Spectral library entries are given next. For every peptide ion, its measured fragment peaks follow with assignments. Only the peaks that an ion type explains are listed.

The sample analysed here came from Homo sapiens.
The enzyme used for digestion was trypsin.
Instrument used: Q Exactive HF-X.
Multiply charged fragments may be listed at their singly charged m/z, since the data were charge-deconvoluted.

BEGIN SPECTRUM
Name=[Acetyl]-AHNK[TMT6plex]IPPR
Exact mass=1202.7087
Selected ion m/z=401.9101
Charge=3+
m/z | intensidade | atribuição
:--- | :--- | :---
110.072 | 90 | immonium H
112.087 | 14 | immonium R-NH3
157.109 | 7 | y1-H2O
158.093 | 14 | y1-NH3
175.120 | 81 | y1
230.171 | 100 | cleaved tag
233.104 | 6 | b2-H2O
251.112 | 18 | b2
255.146 | 8 | y2-NH3
272.172 | 7 | y2
352.199 | 11 | y3-NH3
361.712 | 8 | b4²⁺
369.225 | 16 | y3
482.310 | 6 | y4
585.394 | 5 | NK[TMT6plex]I internal
839.568 | 10 | y5
936.584 | 4 | y6-NH3
953.611 | 30 | y6
1090.672 | 5 | y7
END SPECTRUM
Confidence: confident, 99%

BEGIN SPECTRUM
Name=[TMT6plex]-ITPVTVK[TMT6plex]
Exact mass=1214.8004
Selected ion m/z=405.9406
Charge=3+
m/z | intensidade | atribuição
:--- | :--- | :---
173.129 | 14 | VT-CO internal
201.124 | 2 | VT internal
230.171 | 38 | cleaved tag
298.177 | 1 | TPV internal
315.260 | 12 | a1
343.255 | 32 | b1
359.250 | 1 | y1-NH3
376.277 | 73 | y1
416.308 | 4 | a2
426.292 | 23 | b2-H2O
444.303 | 100 | b2
475.345 | 28 | y2
513.361 | 4 | a3
523.346 | 4 | b3-H2O
541.356 | 4 | b3
558.382 | 2 | y3-H2O
576.393 | 32 | y3
612.430 | 8 | a4
640.425 | 12 | b4
723.462 | 4 | b5-H2O
741.472 | 2 | b5
END SPECTRUM
Confidence: confident, 99%

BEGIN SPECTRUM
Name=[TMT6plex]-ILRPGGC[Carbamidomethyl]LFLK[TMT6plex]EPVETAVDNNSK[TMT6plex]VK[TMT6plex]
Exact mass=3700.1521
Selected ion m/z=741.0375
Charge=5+
m/z | intensidade | atribuição
:--- | :--- | :---
120.081 | 15 | immonium F
133.043 | 7 | immonium C(cam)
230.171 | 100 | cleaved tag
343.255 | 10 | b1
376.277 | 49 | y1
475.345 | 28 | y2
595.415 | 8 | b3-NH3
612.441 | 17 | b3
737.638 | 9 | parent-NH3⁵⁺
737.836 | 18 | parent-NH3⁵⁺ 13C
738.038 | 15 | parent-NH3⁵⁺ 13C2
738.236 | 8 | parent-NH3⁵⁺ 13C3
806.510 | 6 | b6-NH3
919.636 | 15 | y4
966.540 | 9 | b7-NH3
1033.679 | 9 | y5
1147.723 | 64 | y6
1243.722 | 20 | b9
1262.750 | 23 | y7
1356.805 | 11 | b10
1361.821 | 16 | y8
1432.855 | 15 | y9
1533.904 | 23 | y10
1644.931 | 8 | y11-H2O
1662.948 | 28 | y11
1714.065 | 18 | b11
1815.113 | 35 | a12
1843.109 | 89 | b12
1859.069 | 42 | y13
1940.159 | 12 | b13
2011.234 | 25 | a14
2039.231 | 23 | b14
2168.271 | 32 | b15
2269.320 | 26 | b16
2340.358 | 31 | b17
2439.424 | 10 | b18
2554.454 | 42 | b19
2668.498 | 7 | b20
3226.838 | 8 | b23
END SPECTRUM
Confidence: confident, 99%

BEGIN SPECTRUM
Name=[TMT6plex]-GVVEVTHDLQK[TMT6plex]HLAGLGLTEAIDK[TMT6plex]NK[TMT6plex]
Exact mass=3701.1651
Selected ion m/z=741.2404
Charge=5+
m/z | intensidade | atribuição
:--- | :--- | :---
110.072 | 85 | immonium H
230.171 | 100 | cleaved tag
376.277 | 20 | y1
386.261 | 20 | b2
485.329 | 20 | b3
490.320 | 14 | y2
614.373 | 47 | b4
713.442 | 34 | b5
814.491 | 37 | b6
847.579 | 81 | y3
859.020 | 20 | y12²⁺
951.548 | 12 | b7
962.607 | 22 | y4
1066.576 | 82 | b8
1075.692 | 18 | y5
1146.731 | 40 | y6
1179.662 | 14 | b9
1275.772 | 22 | y7
1307.720 | 13 | b10
1376.819 | 43 | y8
1489.904 | 13 | y9
1546.926 | 51 | y10
1660.009 | 14 | y11
1664.979 | 73 | b11
1774.043 | 68 | a12
1788.070 | 58 | y13
1802.039 | 82 | b12
1887.130 | 29 | a13
1901.157 | 13 | y14
1915.123 | 35 | b13
1986.160 | 32 | b14
2043.182 | 38 | b15
2128.271 | 17 | a16
2156.265 | 14 | b16
2213.290 | 32 | b17
2395.471 | 12 | y16
2523.535 | 14 | y17
2636.615 | 19 | y18
2751.646 | 29 | y19
END SPECTRUM
Confidence: confident, 99%